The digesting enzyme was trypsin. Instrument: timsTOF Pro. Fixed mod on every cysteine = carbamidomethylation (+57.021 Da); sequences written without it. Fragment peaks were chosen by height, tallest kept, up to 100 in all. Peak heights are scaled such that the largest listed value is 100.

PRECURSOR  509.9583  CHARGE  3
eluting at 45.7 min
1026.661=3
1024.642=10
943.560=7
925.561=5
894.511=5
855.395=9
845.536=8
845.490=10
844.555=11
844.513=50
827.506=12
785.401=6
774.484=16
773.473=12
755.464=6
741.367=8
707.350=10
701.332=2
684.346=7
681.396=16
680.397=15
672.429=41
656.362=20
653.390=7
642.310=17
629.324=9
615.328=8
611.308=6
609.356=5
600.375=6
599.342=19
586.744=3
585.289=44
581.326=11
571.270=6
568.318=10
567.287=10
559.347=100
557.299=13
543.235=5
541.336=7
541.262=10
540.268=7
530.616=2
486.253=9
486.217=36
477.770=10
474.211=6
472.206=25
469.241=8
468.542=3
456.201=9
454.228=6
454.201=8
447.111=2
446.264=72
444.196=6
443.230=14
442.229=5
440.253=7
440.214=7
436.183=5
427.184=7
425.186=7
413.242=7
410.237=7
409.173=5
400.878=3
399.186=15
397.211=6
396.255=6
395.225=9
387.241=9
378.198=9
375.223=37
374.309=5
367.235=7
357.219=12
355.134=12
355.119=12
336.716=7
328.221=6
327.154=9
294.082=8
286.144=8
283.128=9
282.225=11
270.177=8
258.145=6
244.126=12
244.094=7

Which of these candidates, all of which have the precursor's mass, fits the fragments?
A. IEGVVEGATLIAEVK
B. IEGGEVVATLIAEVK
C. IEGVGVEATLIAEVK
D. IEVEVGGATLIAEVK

B - IEGGEVVATLIAEVK.

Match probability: 0.99
Fragment ions:
m/z 244.09: internal EGG
m/z 328.22: internal TLI
m/z 336.72: y6++
m/z 357.22: y3-H2O+
m/z 375.22: y3+
m/z 387.24: y7++
m/z 413.24: internal IAEV
m/z 446.26: y4+
m/z 486.22: b5+
m/z 541.34: y5-H2O+
m/z 559.35: y5+
m/z 567.29: b6-H2O+
m/z 585.29: b6+
m/z 656.36: a7+
m/z 672.43: y6+
m/z 684.35: b7+
m/z 755.46: y7-H2O+
m/z 773.47: y7+
m/z 844.51: y8+
m/z 925.56: y9-H2O+
m/z 1024.64: y10-H2O+